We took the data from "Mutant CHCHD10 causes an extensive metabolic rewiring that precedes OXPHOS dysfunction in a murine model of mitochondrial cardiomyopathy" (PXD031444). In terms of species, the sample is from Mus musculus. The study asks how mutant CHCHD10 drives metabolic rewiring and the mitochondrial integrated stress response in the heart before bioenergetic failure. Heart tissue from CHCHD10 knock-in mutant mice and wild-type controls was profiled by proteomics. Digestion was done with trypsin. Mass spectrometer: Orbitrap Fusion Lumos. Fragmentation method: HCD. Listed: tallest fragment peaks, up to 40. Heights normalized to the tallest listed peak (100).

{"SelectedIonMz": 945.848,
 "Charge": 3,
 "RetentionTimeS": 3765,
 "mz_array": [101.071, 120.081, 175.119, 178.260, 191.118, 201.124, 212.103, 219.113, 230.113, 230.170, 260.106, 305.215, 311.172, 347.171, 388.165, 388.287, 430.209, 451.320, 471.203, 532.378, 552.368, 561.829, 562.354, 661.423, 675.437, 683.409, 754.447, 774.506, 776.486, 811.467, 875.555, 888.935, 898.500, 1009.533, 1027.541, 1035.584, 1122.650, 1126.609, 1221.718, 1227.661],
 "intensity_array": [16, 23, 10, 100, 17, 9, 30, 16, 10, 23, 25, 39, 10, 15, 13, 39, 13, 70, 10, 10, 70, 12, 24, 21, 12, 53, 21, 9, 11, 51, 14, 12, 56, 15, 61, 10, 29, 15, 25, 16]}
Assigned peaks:
imm. Q 101.071
imm. F 120.081
a2 191.118
internal-TV 201.124
internal-QT-H2O 212.103
b2 219.113
internal-QT 230.113
internal-VC[+57.0215] 260.106
cleaved tag 305.215
b3 347.171
internal-C[+57.0215]VQ 388.165
b4-H2O 430.209
y1 451.320
internal-K[+304.2071]V 532.378
y2 552.368
b7 2+ 561.829
internal-EK[+304.2071] 562.354
internal-EK[+304.2071]V 661.423
internal-LEK[+304.2071] 675.437
y3 683.409
y4 754.447
internal-LEK[+304.2071]V 774.506
internal-TLEK[+304.2071] 776.486
y5 811.467
y6 898.500
y7-H2O 1009.533
y7 1027.541
b7 1122.650
y8 1126.609
b8 1221.718
y9 1227.661
Peptide: FAQTLEK[+304.2071]VC[+57.0215]VQTVESGAMTK[+304.2071], very high, 99%
Mods: a TMTpro tag on K7, carbamidomethylation on C9 and a TMTpro tag on K20
Formula: C111[13C]14H209N27[15N]4O38S2
Theoretical neutral mass: 2834.5167 Da
Share of listed intensity explained: 78%
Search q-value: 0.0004
Protein's organism: Mus musculus
Neutral mass: 2834.522 Da
Order taken from the database: F1-A2, T4-K7, C9-Q11